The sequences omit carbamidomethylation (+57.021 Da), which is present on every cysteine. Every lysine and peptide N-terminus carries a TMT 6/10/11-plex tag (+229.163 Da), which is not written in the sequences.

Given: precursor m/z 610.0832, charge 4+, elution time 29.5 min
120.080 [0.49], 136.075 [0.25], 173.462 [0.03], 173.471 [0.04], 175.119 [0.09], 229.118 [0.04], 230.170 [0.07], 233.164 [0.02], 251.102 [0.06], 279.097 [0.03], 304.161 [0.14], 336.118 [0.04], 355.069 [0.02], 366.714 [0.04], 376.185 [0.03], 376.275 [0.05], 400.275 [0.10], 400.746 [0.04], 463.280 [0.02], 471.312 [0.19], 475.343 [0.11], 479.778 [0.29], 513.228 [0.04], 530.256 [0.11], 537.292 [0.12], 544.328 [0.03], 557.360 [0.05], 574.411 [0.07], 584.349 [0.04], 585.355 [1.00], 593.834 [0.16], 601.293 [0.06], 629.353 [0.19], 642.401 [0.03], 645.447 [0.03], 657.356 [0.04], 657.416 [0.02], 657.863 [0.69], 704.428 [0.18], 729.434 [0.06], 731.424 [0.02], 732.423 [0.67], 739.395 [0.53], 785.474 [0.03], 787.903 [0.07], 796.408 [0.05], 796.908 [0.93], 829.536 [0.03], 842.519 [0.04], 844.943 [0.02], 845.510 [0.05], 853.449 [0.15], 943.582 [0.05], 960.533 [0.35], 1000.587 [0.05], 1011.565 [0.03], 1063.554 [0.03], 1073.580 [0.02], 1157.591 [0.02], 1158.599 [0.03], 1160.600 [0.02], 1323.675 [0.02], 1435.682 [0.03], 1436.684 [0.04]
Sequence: GLANFLDYGAIDKAPEER
Confidence: 99%
Competing matches: none
PTMs: only the fixed ones
Chemical formula: C104[13C]8H175N25[15N]2O33
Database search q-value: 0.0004
Protein: Elongation factor Tu (CTHT_0065730, G0SGB5)
Taxon: Chaetomium thermophilum
Stretches of unproven order: G1-L2, P15-E16
Peaks accounted for:
175.119: y1
304.161: y2
530.256: y4
601.293: y5
479.778: y6 2+
1073.580: y7
537.292: y7 2+
593.834: y8 2+
629.353: y9 2+
657.863: y10 2+
739.395: y11 2+
796.908: y12 2+
853.449: y13 2+
400.275: b2
471.312: b3
585.355: b4
732.423: b5
845.510: b6
960.533: b7
513.228: y4-NH3
787.903: y12-H2O 2+
844.943: y13-NH3 2+
557.360: a4
704.428: a5
229.118: int LD
251.102: int DY-CO
279.097: int DY
336.118: int DYG
376.185: int FLD
544.328: int DKA
657.416: int AIDK
120.080: immonium F
136.075: immonium Y
230.170: intact tag
Probable co-eluting peptide: AILDSLTGPSAVVK (3+, m/z 610.38): y1 376.275, y2 475.343, y3 574.411, b4 642.401, y4 645.447, b5 729.434, y6 829.536, b6 842.519, b8 1000.587

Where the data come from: The sample comes from Thermochaetoides thermophila. The sample: strain: CGMCC 3.17990; material: mycelium; medium: CCM medium; time: 3 days growth; temperature: 30, 50 and 55 °C mixed in one TMT set; fraction: 2. Cleavage enzyme: trypsin. MS/MS on Q Exactive Plus, fragmentation by HCD.